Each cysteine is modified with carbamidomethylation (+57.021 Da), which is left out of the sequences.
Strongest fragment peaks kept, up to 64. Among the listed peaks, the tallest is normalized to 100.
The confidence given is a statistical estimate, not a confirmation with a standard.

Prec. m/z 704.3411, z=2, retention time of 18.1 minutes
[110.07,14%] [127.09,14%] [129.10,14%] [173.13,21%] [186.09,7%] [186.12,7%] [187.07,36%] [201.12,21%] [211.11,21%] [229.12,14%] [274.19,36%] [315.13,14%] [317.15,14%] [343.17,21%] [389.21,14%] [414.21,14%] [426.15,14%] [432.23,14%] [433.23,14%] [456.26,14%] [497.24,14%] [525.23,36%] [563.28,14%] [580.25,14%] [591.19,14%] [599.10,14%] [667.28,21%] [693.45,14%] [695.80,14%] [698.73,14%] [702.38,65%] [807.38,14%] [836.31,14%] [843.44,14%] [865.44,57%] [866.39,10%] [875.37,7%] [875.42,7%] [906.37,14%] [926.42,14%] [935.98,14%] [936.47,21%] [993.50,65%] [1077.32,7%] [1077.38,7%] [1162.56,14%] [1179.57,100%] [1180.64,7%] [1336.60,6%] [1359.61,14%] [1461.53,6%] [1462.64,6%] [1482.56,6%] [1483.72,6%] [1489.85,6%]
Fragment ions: y2 274.19 | y3 389.21 | y6 702.38 | y7 865.44 | y7++ 433.23 | y8 936.47 | y9 993.50 | y11 1179.57 | b2 229.12 | b2-H2O 211.11 | b6-H2O 525.23 | a2 201.12 | GE internal 187.07 | GEGA internal 315.13
Putative peptide: EVGEGAYVDVDVR (secure, 99%)
PTMs: none | Molecular formula: C60H94N16O23 | Precursor error: -0.1 ppm | Explained intensity: 51% | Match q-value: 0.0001 | Residues whose order the peaks leave open: E1-V2, G3-E4, V8-V10, V12-R13

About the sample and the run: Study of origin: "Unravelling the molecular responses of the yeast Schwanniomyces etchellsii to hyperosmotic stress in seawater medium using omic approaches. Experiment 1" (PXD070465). Conditions of this sample: organism: Schwanniomyces etchellsii; strain: CECT 11406; material: yeast cells. The proteins were cleaved with trypsin. The experiment used TripleTOF 6600+ as its mass spectrometer.